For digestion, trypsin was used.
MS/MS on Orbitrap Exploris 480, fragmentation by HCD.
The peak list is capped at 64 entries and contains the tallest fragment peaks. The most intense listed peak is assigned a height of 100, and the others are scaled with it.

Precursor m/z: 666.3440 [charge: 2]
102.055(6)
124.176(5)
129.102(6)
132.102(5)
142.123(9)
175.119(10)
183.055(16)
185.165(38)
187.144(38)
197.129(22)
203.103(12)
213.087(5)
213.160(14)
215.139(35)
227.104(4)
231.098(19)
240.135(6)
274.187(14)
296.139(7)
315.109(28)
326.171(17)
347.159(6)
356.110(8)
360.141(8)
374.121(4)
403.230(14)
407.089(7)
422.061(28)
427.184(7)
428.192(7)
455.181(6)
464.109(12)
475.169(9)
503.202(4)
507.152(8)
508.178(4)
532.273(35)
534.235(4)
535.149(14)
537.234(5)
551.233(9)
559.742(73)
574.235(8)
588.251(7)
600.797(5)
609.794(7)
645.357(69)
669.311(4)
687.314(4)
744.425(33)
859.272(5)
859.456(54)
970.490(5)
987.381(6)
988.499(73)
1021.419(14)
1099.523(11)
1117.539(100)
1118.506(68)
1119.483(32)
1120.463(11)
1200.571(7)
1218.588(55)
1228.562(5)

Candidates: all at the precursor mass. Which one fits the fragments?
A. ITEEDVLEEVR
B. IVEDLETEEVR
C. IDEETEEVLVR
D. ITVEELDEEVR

(A)
For the b and y ions, the match counts are 14 for A, 7 for B, 6 for C and 8 for D.

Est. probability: 0.90
Fragment annotation:
| m/z | ion |
|---|---|
| 1117.539 | y9 |
| 988.499 | y8 |
| 645.357 | y5 |
| 1218.588 | y10 |
| 859.456 | y7 |
| 187.144 | a2 |
| 185.165 | int(VL-CO) |
| 215.139 | b2 |
| 532.273 | y4 |
| 744.425 | y6 |
| 197.129 | b2-H2O |
| 231.098 | int(TE) |
| 326.171 | b3-H2O |
| 403.230 | y3 |
| 213.160 | int(VL) |
| 274.187 | y2 |
| 203.103 | int(TE-CO) |
| 1099.523 | y9-H2O |
| 175.119 | y1 |
| 475.169 | int(TEED) |
| 356.110 | int(EED-H2O) |
| 360.141 | int(TEE) |
| 588.251 | b5 |
| 1200.571 | y10-H2O |
| 609.794 | y10^2 |
| 102.055 | imm E |
| 600.797 | y10-H2O^2 |
| 213.087 | int(TE-H2O) |
| 970.490 | y8-H2O |
| 669.311 | b6-H2O |
| 687.314 | b6 |
| 374.121 | int(EED) |